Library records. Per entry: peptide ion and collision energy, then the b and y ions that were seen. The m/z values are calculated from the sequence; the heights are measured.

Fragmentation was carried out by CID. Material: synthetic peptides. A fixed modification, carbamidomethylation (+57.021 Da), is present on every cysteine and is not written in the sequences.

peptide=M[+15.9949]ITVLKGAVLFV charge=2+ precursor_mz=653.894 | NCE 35
<pre>
261.127 : 14 b2,
265.155 : 27 y2,
351.715 : 1 b6++,
362.174 : 4 b3,
367.234 : 1 y7++,
378.239 : 9 y3,
380.225 : 1 b7++,
461.243 : 4 b4,
465.278 : 3 b9++,
473.310 : 1 y9++,
477.307 : 4 y4,
521.820 : 23 b10++,
523.834 : 1 y10++,
548.344 : 1 y5,
574.327 : 14 b5,
580.376 : 1 y11++,
595.354 : 100 b11++,
605.366 : 3 y6,
702.422 : 5 b6,
733.461 : 9 y7,
759.443 : 1 b7,
830.480 : 10 b8,
846.545 : 16 y8,
929.549 : 42 b9,
945.613 : 8 y9,
1042.633 : 73 b10,
1046.661 : 19 y10,
1159.745 : 1 y11,
1189.701 : 2 b11
</pre>

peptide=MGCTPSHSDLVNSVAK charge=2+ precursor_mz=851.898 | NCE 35
<pre>
317.218 : 2 y3,
349.100 : 6 b3,
404.250 : 8 y4,
423.240 : 2 y8++,
450.148 : 5 b4,
487.179 : 2 b9++,
518.293 : 12 y5,
535.285 : 12 y10++,
547.200 : 2 b5,
578.801 : 1 y11++,
593.255 : 3 b11++,
617.362 : 11 y6,
627.328 : 27 y12++,
634.232 : 3 b6,
650.276 : 2 b12++,
677.852 : 23 y13++,
693.792 : 10 b13++,
730.446 : 23 y7,
743.327 : 8 b14++,
757.867 : 19 y14++,
771.291 : 18 b7,
778.845 : 4 b15++,
786.378 : 20 y15++,
845.473 : 7 y8,
858.323 : 1 b8,
932.505 : 38 y9,
973.350 : 16 b9,
1069.564 : 20 y10,
1086.434 : 12 b10,
1156.596 : 8 y11,
1185.503 : 26 b11,
1253.648 : 100 y12,
1299.546 : 8 b12,
1354.696 : 10 y13,
1386.578 : 6 b13,
1485.646 : 13 b14,
1514.727 : 1 y14,
1556.683 : 11 b15
</pre>

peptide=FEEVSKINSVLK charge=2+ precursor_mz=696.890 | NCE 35
<pre>
260.197 : 11 y2,
277.118 : 31 b2,
337.216 : 1 y6++,
359.265 : 3 y3,
401.263 : 1 y7++,
406.161 : 34 b3,
417.224 : 1 b7++,
444.779 : 5 y8++,
446.297 : 7 y4,
474.245 : 1 b8++,
494.314 : 7 y9++,
505.229 : 12 b4,
517.761 : 1 b9++,
558.835 : 82 y10++,
560.340 : 24 y5,
567.295 : 1 b10++,
592.261 : 6 b5,
623.356 : 10 y11++,
623.838 : 10 b11++,
673.424 : 45 y6,
720.356 : 4 b6,
801.519 : 28 y7,
833.440 : 12 b7,
888.551 : 100 y8,
947.483 : 6 b8,
987.620 : 35 y9,
1034.515 : 4 b9,
1116.662 : 32 y10,
1133.584 : 14 b10,
1245.705 : 1 y11,
1246.668 : 13 b11
</pre>

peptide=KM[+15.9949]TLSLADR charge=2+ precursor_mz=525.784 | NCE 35
<pre>
175.119 : 30 y1,
276.138 : 9 b2,
281.153 : 16 y5++,
289.154 : 1 b5++,
290.146 : 5 y2,
337.695 : 1 y6++,
345.696 : 1 b6++,
361.183 : 9 y3,
377.185 : 3 b3,
381.215 : 3 b7++,
388.219 : 2 y7++,
438.728 : 2 b8++,
461.737 : 14 y8++,
474.267 : 15 y4,
490.269 : 9 b4,
561.299 : 54 y5,
577.301 : 2 b5,
674.383 : 26 y6,
690.385 : 5 b6,
761.423 : 6 b7,
775.431 : 87 y7,
876.450 : 37 b8,
922.466 : 100 y8
</pre>

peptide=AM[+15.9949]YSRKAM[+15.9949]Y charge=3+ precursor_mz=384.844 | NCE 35
<pre>
182.081 : 5 y1,
219.080 : 9 b2,
313.142 : 1 b5++,
329.117 : 1 y2,
342.679 : 13 y5++,
377.189 : 2 b6++,
382.143 : 1 b3,
400.154 : 1 y3,
412.708 : 1 b7++,
467.726 : 100 y7++,
469.175 : 1 b4,
486.225 : 16 b8++,
528.249 : 1 y4,
541.244 : 53 y8++,
625.276 : 1 b5,
684.350 : 1 y5,
753.371 : 1 b6,
771.382 : 1 y6,
824.408 : 1 b7,
934.445 : 1 y7
</pre>

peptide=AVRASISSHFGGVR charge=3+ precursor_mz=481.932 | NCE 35
<pre>
164.111 : 1 b3++,
166.108 : 1 y3++,
171.113 : 1 b2,
175.119 : 7 y1,
243.145 : 1 b5++,
268.153 : 1 y5++,
274.187 : 1 y2,
327.214 : 3 b3,
331.209 : 4 y3,
336.682 : 23 y6++,
343.203 : 2 b7++,
380.198 : 9 y7++,
386.719 : 1 b8++,
388.230 : 67 y4,
398.251 : 1 b4,
423.714 : 10 y8++,
455.249 : 30 b9++,
485.283 : 2 b5,
523.773 : 2 y10++,
528.783 : 15 b10++,
535.299 : 100 y5,
557.294 : 5 b11++,
559.291 : 5 y11++,
585.804 : 6 b12++,
598.367 : 11 b6,
635.339 : 9 b13++,
637.342 : 4 y12++,
672.358 : 11 y6,
685.399 : 13 b7,
759.390 : 4 y7,
772.431 : 39 b8,
846.422 : 2 y8,
909.490 : 3 b9,
959.506 : 1 y9,
1046.538 : 1 y10,
1056.558 : 1 b10,
1117.575 : 1 y11,
1269.670 : 1 b13
</pre>

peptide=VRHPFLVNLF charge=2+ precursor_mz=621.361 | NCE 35
<pre>
256.177 : 3 b2,
279.170 : 3 y2,
319.182 : 1 b5++,
375.724 : 4 b6++,
393.213 : 10 y3,
393.236 : 10 b3,
425.258 : 6 b7++,
482.280 : 55 b8++,
490.288 : 2 b4,
492.282 : 2 y4,
538.822 : 100 b9++,
571.827 : 1 y9++,
605.366 : 2 y5,
637.357 : 7 b5,
750.441 : 11 b6,
752.434 : 1 y6,
849.487 : 31 y7,
849.509 : 31 b7,
963.552 : 7 b8,
986.546 : 4 y8,
1076.636 : 1 b9,
1142.647 : 1 y9
</pre>

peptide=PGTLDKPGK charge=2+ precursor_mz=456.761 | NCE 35
<pre>
147.113 : 8 y1,
155.081 : 16 b2,
204.134 : 22 y2,
215.145 : 3 y4++,
256.129 : 20 b3,
301.187 : 36 y3,
306.671 : 3 b6++,
329.200 : 6 y6++,
355.198 : 10 b7++,
369.213 : 15 b4,
379.724 : 23 y7++,
383.708 : 20 b8++,
408.235 : 26 y8++,
429.282 : 100 y4,
484.240 : 73 b5,
544.309 : 38 y5,
612.335 : 33 b6,
657.393 : 33 y6,
709.388 : 3 b7,
758.441 : 34 y7,
766.409 : 16 b8,
815.462 : 33 y8
</pre>

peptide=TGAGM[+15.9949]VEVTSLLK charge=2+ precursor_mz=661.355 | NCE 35
<pre>
230.114 : 4 b3,
260.197 : 7 y2,
287.135 : 3 b4,
373.281 : 6 y3,
395.239 : 1 y7++,
434.170 : 6 b5,
460.313 : 23 y4,
518.291 : 8 y9++,
533.239 : 16 b6,
546.802 : 8 y10++,
561.361 : 44 y5,
582.321 : 16 y11++,
610.831 : 13 y12++,
660.429 : 1 y6,
761.350 : 12 b8,
789.472 : 100 y7,
862.398 : 6 b9,
888.540 : 90 y8,
949.430 : 3 b10,
1035.575 : 20 y9,
1062.514 : 5 b11,
1092.597 : 42 y10,
1163.634 : 6 y11,
1175.598 : 8 b12,
1220.656 : 1 y12
</pre>

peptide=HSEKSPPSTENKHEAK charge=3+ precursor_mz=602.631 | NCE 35
<pre>
218.150 : 25 y2,
225.098 : 20 b2,
333.664 : 7 b6++,
347.193 : 5 y3,
354.141 : 3 b3,
428.220 : 3 y7++,
478.743 : 20 y8++,
482.236 : 10 b4,
484.251 : 29 y4,
540.751 : 8 b10++,
569.268 : 8 b5,
570.786 : 38 y10++,
597.773 : 48 b11++,
612.346 : 14 y5,
619.312 : 44 y11++,
662.828 : 18 y12++,
726.389 : 34 y6,
726.876 : 34 y13++,
763.373 : 9 b7,
791.397 : 52 y14++,
794.871 : 100 b14++,
830.390 : 30 b15++,
834.913 : 29 y15++,
855.432 : 4 y7,
956.480 : 2 y8,
1043.512 : 10 y9,
1080.496 : 5 b10,
1237.617 : 4 y11,
1324.649 : 4 y12
</pre>

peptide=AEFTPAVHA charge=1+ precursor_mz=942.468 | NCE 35
<pre>
326.182 : 6 y3,
348.155 : 2 b3,
397.219 : 2 y4,
449.203 : 6 b4,
494.272 : 72 y5,
546.256 : 1 b5,
595.320 : 6 y6,
617.293 : 10 b6,
716.361 : 50 b7,
742.388 : 28 y7,
853.420 : 100 b8,
871.431 : 10 y8
</pre>

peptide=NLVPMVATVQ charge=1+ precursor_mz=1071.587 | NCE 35
<pre>
327.203 : 1 b3,
347.193 : 1 y3,
418.230 : 3 y4,
424.255 : 1 b4,
517.298 : 4 y5,
555.296 : 3 b5,
648.339 : 2 y6,
654.364 : 12 b6,
725.401 : 13 b7,
745.391 : 92 y7,
826.449 : 23 b8,
844.460 : 11 y8,
925.518 : 100 b9,
957.544 : 2 y9
</pre>

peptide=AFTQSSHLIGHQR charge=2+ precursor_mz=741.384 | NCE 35
<pre>
303.178 : 7 y2,
320.160 : 5 b3,
362.217 : 1 y6++,
380.175 : 2 b7++,
430.746 : 4 y7++,
440.236 : 8 y3,
448.219 : 1 b4,
474.262 : 1 y8++,
497.258 : 46 y4,
517.778 : 5 y9++,
535.251 : 3 b5,
581.807 : 7 y10++,
610.342 : 35 y5,
622.283 : 2 b6,
632.331 : 18 y11++,
654.328 : 8 b12++,
705.865 : 6 y12++,
723.426 : 100 y6,
759.342 : 3 b7,
860.485 : 18 y7,
872.426 : 22 b8,
947.517 : 7 y8,
985.510 : 29 b9,
1034.549 : 13 y9,
1042.532 : 9 b10,
1162.608 : 1 y10,
1179.591 : 4 b11,
1263.655 : 3 y11,
1307.649 : 1 b12
</pre>